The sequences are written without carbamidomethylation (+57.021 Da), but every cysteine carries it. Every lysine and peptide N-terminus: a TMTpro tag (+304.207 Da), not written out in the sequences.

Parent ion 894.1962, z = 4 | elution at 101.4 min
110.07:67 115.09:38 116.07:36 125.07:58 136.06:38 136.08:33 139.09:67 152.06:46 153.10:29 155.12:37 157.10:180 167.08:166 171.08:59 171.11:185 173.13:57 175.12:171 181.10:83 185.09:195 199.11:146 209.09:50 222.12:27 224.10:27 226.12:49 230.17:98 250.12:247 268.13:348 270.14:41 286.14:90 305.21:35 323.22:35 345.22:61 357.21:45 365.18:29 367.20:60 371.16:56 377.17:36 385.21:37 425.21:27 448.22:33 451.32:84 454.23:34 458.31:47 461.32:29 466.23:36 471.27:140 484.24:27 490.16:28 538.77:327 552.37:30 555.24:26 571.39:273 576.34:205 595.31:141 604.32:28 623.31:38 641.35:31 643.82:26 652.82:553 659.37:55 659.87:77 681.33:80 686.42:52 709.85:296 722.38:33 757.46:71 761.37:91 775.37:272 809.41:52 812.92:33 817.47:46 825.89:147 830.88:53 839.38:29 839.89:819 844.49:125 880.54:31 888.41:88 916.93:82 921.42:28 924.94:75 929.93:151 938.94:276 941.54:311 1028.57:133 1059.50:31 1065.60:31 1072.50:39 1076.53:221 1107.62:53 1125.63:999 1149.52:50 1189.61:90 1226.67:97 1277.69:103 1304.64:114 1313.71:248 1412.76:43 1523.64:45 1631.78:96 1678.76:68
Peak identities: 175.12 = y1 +R, 345.22 = y3 +GL, 458.31 = y4 +L, 571.39 = y5 +L, 686.42 = y6 +D, 757.46 = y7 +A, 844.49 = y8 +S, 941.54 = y9 +P, 471.27 = y9²⁺, 1028.57 = y10 +S, 1125.63 = y11 +P, 1226.67 = y12 +T, 1313.71 = y13 +S, 1412.76 = y14 +V, 461.32 = b1 +R, 576.34 = b2 +D, 1076.53 = b7, 538.77 = b7²⁺, 1189.61 = b8 +I, 595.31 = b8²⁺, 1304.64 = b9 +N[+0.9840], 652.82 = b9²⁺, 681.33 = b10²⁺ +G, 709.85 = b11²⁺ +G, 775.37 = b12²⁺ +M, 1678.76 = b13 +E, 839.89 = b13²⁺, 888.41 = b14²⁺ +P, 938.94 = b15²⁺ +T, 1107.62 = y11-H2O, 1059.50 = b7-NH3, 643.82 = b9-H2O²⁺, 830.88 = b13-H2O²⁺, 929.93 = b15-H2O²⁺, 1072.50 = b18-H2O²⁺, 157.10 = internal-PS-CO, 167.08 = internal-PS-H2O, 171.11 = internal-LG, 181.10 = internal-PT-H2O, 185.09 = internal-PS, 199.11 = internal-PT, 286.14 = internal-IN[+0.9840]G, 371.16 = internal-PSAD, 385.21 = internal-PSTV, 484.24 = internal-PTPST, 555.24 = internal-PSPSAD, 305.21 = tag ion
Interpretation: RDPSSNDIN[+0.9840]GGMEPTPSTVSTPSPSADLLGLR (confidence 99%)
Mass error: -0.9 ppm
Cleavages seen: 24 of 31
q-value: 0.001
Protein: AP-2 complex subunit alpha-1 (AP2A1, O95782)
Location: 633-664
Species: Homo sapiens
Precursor neutral mass: 3572.756 Da

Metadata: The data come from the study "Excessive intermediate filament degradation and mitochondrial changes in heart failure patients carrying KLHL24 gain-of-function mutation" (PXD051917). Sample species: Homo sapiens. The protease here was trypsin. The peptide ions were fragmented by HCD; the mass spectrometer was Orbitrap Exploris 480.